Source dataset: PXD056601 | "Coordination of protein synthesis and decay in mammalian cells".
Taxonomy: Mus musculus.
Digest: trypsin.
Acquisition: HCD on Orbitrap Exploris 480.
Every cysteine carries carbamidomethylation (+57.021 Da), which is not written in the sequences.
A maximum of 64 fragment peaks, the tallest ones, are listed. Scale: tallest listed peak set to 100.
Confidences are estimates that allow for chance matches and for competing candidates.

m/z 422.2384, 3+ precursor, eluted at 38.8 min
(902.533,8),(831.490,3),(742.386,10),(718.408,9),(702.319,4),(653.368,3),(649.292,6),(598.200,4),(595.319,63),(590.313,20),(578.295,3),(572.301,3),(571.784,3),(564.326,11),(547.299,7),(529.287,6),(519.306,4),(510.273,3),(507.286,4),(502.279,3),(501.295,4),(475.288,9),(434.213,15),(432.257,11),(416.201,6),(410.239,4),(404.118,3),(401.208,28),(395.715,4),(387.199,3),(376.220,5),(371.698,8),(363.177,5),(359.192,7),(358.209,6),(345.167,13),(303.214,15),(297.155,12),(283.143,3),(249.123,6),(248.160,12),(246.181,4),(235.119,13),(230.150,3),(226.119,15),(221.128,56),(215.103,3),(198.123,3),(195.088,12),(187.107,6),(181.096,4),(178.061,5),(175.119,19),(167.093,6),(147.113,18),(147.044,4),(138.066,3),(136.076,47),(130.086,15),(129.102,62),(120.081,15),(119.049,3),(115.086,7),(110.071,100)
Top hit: HPQALKDVQTK - confident
Modifications: none
Molecular formula: C55H93N17O17
Monoisotopic mass: 1263.6935 Da
Mass error: -0.1 ppm
Backbone bonds with an ion: 10 of 10
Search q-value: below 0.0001
Source protein: Fatty acid synthase (Fasn, P19096)
Location: 1271-1281
Organism: Mus musculus
Stretches of unproven order: none
Matched peaks: 110.07: imm H | 129.10: y1-H2O | 130.09: y1-NH3 | 147.11: y1 | 230.15: y2-H2O | 235.12: b2 | 248.16: y2 | 297.16: int PQA | 345.17: b3-H2O | 358.21: y3-H2O | 359.19: y3-NH3 | 363.18: b3 | 376.22: y3 | 387.20: b7-NH3^2+ | 395.72: b7^2+ | 410.24: int PQAL | 416.20: b4-H2O | 434.21: b4 | 475.29: y4 | 507.29: y9-NH3^2+ | 519.31: a5 | 529.29: b5-H2O | 547.30: b5 | 564.33: y10^2+ | 572.30: y5-H2O | 590.31: y5 | 718.41: y6 | 831.49: y7 | 902.53: y8